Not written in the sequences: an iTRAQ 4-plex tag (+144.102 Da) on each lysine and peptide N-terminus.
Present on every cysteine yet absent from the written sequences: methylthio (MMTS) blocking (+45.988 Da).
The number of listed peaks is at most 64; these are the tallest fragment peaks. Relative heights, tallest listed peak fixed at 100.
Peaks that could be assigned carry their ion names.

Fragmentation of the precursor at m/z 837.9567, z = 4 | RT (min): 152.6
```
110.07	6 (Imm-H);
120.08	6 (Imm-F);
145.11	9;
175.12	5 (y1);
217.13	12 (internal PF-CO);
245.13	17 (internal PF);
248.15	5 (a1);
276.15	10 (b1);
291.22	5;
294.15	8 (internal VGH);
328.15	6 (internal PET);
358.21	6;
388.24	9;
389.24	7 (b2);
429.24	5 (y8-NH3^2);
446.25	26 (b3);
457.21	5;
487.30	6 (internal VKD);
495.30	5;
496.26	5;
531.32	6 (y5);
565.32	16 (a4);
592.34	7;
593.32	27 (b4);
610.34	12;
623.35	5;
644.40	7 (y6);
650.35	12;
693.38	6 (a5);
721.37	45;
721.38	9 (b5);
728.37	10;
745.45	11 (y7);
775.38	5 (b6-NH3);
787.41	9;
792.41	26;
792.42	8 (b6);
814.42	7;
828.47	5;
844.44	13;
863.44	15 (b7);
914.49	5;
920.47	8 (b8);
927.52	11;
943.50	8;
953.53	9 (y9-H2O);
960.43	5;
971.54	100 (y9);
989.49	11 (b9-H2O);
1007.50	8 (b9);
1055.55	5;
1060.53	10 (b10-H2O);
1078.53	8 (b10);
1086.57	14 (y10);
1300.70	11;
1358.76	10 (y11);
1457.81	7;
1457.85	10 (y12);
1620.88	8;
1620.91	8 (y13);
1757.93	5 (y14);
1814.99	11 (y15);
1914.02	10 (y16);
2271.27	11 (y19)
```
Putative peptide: MLGFQAAGSAPFIVGHYVKDPETIATAIR (0.99)
Mods: only the fixed ones
Precursor mass error: +1.0 ppm
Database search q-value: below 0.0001
Organism: Acidithiobacillus ferrooxidans
Order not shown by the fragments: P11-I13, P21-E22, A25-I28

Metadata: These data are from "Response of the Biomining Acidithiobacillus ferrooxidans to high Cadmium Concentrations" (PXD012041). Biological source: Acidithiobacillus ferrooxidans ATCC 53993. Experimental condition: strain: ATCC 53993; material: cells; itraq mix: control (114), adapted to 100 mM CdSO4 (115), 60 min shock in 75 mM CdSO4 (116). The digesting enzyme was trypsin. Instrument | TripleTOF 5600.